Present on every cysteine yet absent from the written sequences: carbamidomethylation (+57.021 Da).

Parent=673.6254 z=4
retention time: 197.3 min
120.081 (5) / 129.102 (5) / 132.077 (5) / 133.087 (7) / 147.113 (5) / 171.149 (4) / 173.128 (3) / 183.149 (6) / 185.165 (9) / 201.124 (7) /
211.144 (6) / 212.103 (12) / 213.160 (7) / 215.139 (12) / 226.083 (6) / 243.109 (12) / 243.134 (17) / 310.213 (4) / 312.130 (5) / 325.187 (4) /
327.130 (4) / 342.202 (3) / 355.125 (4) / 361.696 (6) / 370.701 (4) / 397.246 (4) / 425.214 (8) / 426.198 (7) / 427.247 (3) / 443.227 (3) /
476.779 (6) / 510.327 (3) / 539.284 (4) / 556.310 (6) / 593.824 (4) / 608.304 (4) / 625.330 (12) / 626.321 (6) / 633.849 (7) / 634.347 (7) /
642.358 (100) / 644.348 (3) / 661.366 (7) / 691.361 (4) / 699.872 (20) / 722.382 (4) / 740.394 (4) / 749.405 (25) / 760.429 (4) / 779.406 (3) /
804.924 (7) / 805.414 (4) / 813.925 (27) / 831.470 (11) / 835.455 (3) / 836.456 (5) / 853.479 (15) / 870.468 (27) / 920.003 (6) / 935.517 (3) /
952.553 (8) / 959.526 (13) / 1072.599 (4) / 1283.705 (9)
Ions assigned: 147.113 -> y1, 661.366 -> y5, 760.429 -> y6, 831.470 -> y7, 959.526 -> y8, 1283.705 -> y11, 642.358 -> y11 2+, 699.872 -> y12 2+, 749.405 -> y13 2+, 813.925 -> y14 2+, 870.468 -> y15 2+, 920.003 -> y16 2+, 243.109 -> b2, 443.227 -> b4, 556.310 -> b5, 740.394 -> b7, 853.479 -> b8, 952.553 -> b9, 129.102 -> y1-H2O, 633.849 -> y11-NH3 2+, 691.361 -> y12-NH3 2+, 804.924 -> y14-H2O 2+, 805.414 -> y14-NH3 2+, 226.083 -> b2-NH3, 312.130 -> b3-H2O, 425.214 -> b4-H2O, 426.198 -> b4-NH3, 539.284 -> b5-NH3, 625.330 -> b6-H2O, 626.321 -> b6-NH3, 722.382 -> b7-H2O, 836.456 -> b8-NH3, 935.517 -> b9-NH3, 173.128 -> int(SL-CO), 183.149 -> int(PL-CO), 185.165 -> int(LV-CO), 201.124 -> int(SL), 211.144 -> int(PL), 212.103 -> int(PN), 213.160 -> int(LV), 215.139 -> int(LE-CO), 243.134 -> int(LE), 310.213 -> int(PLV), 325.187 -> int(PNI), 327.130 -> int(DPN), 342.202 -> int(VLE), 397.246 -> int(SPLV), 634.347 -> y11-NH3 2+ iso1
Suggested sequence: NQSLLSPLVLEVDPNIQAVRTQEK (99%)
Formula: C117H199N33O39; Calculated mass: 2690.4603 Da; Protein: Keratin, type II cytoskeletal 8 (KRT8, P05787); Location: 69-92; Protein's organism: Homo sapiens; Observed mass: 2690.472 Da; Residues the ladder does not order: N1-Q2, S3-L4, S6-P7, P14-I16, R20-E23

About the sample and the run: The biological source of the sample is Homo sapiens. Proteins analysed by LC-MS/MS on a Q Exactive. Sample conditions: method: Q Exactive, LC-MS/MS. Fragmentation mode: HCD.